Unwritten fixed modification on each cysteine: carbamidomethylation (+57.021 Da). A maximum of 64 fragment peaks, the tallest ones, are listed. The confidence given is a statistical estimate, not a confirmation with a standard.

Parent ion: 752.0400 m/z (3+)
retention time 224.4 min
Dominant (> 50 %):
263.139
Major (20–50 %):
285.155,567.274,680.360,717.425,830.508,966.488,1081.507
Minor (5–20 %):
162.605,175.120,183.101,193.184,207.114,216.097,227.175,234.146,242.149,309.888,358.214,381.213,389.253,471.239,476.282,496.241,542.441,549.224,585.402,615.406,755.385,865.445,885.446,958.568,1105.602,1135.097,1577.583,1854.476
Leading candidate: NGLLDELLASFDTNALADFSK - 90%
PTMs: none; Formula: C100H156N24O35; Mass error: -8.1 ppm; Source protein: Eukaryotic translation initiation factor 3 subunit H (eif-3.H, O01974); Taxon: Caenorhabditis elegans; Residues whose order the peaks leave open: N1-L3, L4-L7, L8-F11, N14-A15, S20-K21
Labelled peaks: 234.15 is y2, 285.16 is b3, 381.21 is y3, 496.24 is y4, 567.27 is y5, 680.36 is y6, 755.39 is b7, 865.45 is y8, 966.49 is y9, 1081.51 is y10

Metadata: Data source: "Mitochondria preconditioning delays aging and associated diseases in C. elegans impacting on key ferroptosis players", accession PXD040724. The origin of the sample is Caenorhabditis elegans. The protease here was trypsin. Spectra from Q Exactive.